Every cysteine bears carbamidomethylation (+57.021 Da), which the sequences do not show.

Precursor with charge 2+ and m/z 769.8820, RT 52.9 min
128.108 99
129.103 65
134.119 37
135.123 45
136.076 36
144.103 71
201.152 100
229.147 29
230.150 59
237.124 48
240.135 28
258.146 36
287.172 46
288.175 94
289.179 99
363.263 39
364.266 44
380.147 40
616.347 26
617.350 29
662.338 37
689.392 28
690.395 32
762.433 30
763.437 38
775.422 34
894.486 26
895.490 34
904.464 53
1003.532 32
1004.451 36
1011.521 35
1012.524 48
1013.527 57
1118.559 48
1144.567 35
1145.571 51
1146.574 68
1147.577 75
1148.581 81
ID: no reliable match

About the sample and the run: Recorded for this sample: organism: mouse cecal microbiota; treatment: 100% U-13C glucose labelling; medium: deoxygenated M9 medium with 0.3 g/L sodium thioglycolate; setting: anaerobic incubation. Proteins were digested with trypsin. Spectra were recorded on Orbitrap Fusion Lumos using HCD fragmentation.